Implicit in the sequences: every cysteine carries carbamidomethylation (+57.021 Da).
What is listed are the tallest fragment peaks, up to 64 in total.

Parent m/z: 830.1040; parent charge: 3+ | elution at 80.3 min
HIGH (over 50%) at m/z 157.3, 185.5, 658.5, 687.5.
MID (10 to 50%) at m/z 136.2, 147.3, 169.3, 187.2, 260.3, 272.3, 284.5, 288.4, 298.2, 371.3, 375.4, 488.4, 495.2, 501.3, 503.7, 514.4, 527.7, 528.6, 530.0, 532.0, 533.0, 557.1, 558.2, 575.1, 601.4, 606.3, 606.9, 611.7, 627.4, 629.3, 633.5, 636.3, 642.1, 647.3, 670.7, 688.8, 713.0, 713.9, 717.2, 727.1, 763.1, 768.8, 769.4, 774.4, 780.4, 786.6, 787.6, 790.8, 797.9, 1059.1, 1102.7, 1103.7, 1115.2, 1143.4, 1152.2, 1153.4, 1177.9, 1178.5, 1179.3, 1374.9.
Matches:
1. ALVSEEGEGKNPVDYIQGLLDLK at M+1 80%
2. ALVSEEGEGKN[+0.9840]PVDYIQGLLDLK 5%
Ion assignments for the first candidate: [(136.2, "Y immonium"), (147.3, "y1"), (157.3, "a2"), (260.3, "y2"), (284.5, "b3"), (371.3, "b4"), (375.4, "y3"), (488.4, "y4"), (532.0, "y9^2"), (558.2, "b11^2"), (601.4, "y5"), (606.3, "b12^2"), (629.3, "b6"), (658.5, "y6"), (687.5, "y12^2"), (786.6, "y7"), (787.6, "y7 isotope"), (1059.1, "y19^2"), (1102.7, "y20^2"), (1143.4, "y21-H2O^2"), (1152.2, "y21^2"), (1177.9, "y10")]

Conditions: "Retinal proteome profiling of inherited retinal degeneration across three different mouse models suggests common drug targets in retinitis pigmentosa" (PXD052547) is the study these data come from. Sample from Mus musculus. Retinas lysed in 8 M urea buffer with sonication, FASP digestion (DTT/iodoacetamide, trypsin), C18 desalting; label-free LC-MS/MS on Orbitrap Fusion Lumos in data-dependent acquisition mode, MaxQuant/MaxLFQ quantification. Conditions of this sample: material: retina; genotype: RhoP23H/WT heterozygous; health: retinitis pigmentosa model (autosomal dominant). Digested with trypsin. Fragment spectra were generated by HCD and measured on Orbitrap Fusion Lumos. MS2 resolution: low (0.5 m/z tolerance).